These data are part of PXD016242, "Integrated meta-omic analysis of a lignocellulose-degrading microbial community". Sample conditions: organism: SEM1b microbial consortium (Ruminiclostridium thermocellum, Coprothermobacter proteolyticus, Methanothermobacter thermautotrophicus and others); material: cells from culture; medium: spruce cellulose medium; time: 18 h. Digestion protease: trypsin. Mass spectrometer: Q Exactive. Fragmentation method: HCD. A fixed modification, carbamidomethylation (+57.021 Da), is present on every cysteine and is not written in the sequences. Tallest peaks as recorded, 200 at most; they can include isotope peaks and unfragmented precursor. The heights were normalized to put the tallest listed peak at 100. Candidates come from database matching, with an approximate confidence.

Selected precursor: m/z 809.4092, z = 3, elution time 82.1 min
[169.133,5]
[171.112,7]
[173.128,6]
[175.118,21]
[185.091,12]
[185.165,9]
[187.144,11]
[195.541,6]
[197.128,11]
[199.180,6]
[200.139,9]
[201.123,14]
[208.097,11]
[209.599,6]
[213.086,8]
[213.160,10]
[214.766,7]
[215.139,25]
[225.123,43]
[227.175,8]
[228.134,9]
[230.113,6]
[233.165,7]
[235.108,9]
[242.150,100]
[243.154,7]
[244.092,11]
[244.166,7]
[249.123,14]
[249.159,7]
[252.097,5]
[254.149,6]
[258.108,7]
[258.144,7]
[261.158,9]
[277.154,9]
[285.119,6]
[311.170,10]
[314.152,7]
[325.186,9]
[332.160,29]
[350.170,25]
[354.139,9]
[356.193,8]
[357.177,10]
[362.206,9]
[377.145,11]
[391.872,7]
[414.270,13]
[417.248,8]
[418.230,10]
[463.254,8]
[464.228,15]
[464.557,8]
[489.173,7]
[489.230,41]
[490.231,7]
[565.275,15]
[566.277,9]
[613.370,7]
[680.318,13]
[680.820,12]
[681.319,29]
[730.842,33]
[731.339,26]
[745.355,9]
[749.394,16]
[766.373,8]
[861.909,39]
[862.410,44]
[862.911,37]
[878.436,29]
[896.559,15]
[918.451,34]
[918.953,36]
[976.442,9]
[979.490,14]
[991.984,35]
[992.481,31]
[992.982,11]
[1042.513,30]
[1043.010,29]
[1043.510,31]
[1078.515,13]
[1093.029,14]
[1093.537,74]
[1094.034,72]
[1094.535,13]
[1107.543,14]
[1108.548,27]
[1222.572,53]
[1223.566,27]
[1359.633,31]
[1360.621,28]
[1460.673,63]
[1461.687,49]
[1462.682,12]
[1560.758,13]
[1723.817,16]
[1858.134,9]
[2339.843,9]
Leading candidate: LQTTFIYVTHDQTEALTMGTR
Confidence: 99%
Next best: nothing close
Mods: none
Formula: C106H168N28O35S
Calculated monoisotopic mass: 2425.1948 Da
Precursor error: +4.5 ppm
Matched intensity: 65%
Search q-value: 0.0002
Taxon: Acetivibrio thermocellus
Precursor neutral mass: 2425.206 Da
Stretches of unproven order: L1-Q2, Y7-V8, A15-L16, M18-T20
What each peak is: 175.118 = y1+, 464.228 = y4+, 565.275 = y5+, 749.394 = y7+, 878.436 = y8+, 979.490 = y9+, 1107.543 = y10+, 1222.572 = y11+, 1359.633 = y12+, 680.318 = y12++, 1460.673 = y13+, 730.842 = y13++, 861.909 = y15++, 918.451 = y16++, 991.984 = y17++, 1042.513 = y18++, 1093.029 = y19++, 242.150 = b2+, 225.123 = b2-NH3+, 325.186 = b3-H2O+, 766.373 = b13-NH3++, 173.128 = VT-CO internal, 187.144 = LT-CO internal, 197.128 = LT-H2O internal, 201.123 = VT internal, 215.139 = LT internal, 230.113 = QT internal, 233.165 = FI-CO internal, 244.092 = DQ internal, 249.123 = TF internal, 249.159 = IY-CO internal, 261.158 = FI internal, 277.154 = IY internal, 332.160 = TTF-H2O internal, 350.170 = TTF internal, 354.139 = THD internal, 362.206 = TFI internal, 463.254 = TTFI internal, 243.154 = b2+ M+1, 566.277 = y5+ M+1, 680.820 = y12++ M+1, 731.339 = y13++ M+1, 862.410 = y15++ M+1, 862.911 = y15++ M+2, 918.953 = y16++ M+1, 992.481 = y17++ M+1, 992.982 = y17++ M+2, 1043.010 = y18++ M+1, 1043.510 = y18++ M+2, 1223.566 = y11+ M+1, 1461.687 = y13+ M+1, 1462.682 = y13+ M+2